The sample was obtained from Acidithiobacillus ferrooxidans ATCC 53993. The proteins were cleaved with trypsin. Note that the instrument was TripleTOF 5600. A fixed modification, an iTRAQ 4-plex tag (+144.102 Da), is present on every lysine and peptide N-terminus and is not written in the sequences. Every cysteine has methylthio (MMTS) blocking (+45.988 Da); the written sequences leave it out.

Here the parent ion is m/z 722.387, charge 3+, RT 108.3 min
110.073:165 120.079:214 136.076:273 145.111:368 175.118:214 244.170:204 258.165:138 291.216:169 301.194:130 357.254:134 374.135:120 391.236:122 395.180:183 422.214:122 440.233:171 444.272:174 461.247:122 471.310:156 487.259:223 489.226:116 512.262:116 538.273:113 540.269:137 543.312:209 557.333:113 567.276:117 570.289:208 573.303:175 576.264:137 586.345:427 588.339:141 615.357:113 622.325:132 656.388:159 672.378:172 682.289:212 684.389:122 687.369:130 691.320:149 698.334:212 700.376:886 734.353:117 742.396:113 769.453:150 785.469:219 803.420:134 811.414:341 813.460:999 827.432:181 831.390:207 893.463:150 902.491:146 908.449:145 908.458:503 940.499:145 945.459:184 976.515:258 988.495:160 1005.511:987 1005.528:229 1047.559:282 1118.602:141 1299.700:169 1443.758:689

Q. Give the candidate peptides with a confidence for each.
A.
- VLNDNLYALPPIEEQHR (99%)

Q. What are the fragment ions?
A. 110.07 is immonium H; 136.08 is immonium Y; 145.11 is whole tag; 175.12 is y(1); 440.23 is y(3); 471.31 is b(3); 672.38 is a(5); 698.33 is y(5); 700.38 is b(5); 785.47 is a(6); 811.41 is y(6); 813.46 is b(6); 908.46 is y(7); 976.52 is b(7); 988.50 is y(8)-NH3; 1005.51 is y(8); 1047.56 is b(8); 1118.60 is y(9)